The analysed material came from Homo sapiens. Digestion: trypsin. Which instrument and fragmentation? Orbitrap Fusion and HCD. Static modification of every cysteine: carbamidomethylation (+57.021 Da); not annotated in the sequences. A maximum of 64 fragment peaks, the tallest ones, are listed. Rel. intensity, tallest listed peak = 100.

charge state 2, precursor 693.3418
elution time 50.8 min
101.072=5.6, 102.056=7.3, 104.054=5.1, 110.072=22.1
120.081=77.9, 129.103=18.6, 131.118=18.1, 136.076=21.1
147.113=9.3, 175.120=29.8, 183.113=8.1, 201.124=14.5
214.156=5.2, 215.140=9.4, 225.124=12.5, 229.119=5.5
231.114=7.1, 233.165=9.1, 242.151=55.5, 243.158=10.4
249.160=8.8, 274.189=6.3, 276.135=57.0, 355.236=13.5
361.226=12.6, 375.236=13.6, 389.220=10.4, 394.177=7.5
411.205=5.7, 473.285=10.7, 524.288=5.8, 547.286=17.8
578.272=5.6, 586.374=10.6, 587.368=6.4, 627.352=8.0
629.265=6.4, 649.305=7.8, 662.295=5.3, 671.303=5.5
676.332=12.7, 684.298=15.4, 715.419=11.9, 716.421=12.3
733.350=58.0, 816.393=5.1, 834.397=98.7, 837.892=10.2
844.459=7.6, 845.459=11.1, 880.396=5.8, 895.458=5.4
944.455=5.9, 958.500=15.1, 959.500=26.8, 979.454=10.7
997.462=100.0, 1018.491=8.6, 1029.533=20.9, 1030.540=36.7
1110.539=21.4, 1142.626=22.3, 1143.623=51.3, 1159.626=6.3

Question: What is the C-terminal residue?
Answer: R = arginine.

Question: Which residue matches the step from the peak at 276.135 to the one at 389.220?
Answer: With a residue mass of 113.084, leucine or isoleucine (L/I) matches the gap of 113.085.

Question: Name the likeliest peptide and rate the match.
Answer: AGFLYTGEGDTVR, 0.99

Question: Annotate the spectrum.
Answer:
y1 175.120
y2 274.189
y3 375.236
y5 547.286
y6 676.332
y7 733.350
y8 834.397
y9 997.462
y10 1110.539
b3 276.135
b4 389.220
y8-H2O 816.393
y9-H2O 979.454
y12-NH3^2 649.305
a2 101.072
a4 361.226
int TV-H2O 183.113
int TV 201.124
imm(E) 102.056
imm(F) 120.081
imm(Y) 136.076
Likely also present: LQLANEEIAQVR, 2+, precursor 692.39. Ions: b2 242.151, b3 355.236, y4 473.285, y5 586.374, y7 844.459, y8 958.500, y9 1029.533, y10 1142.626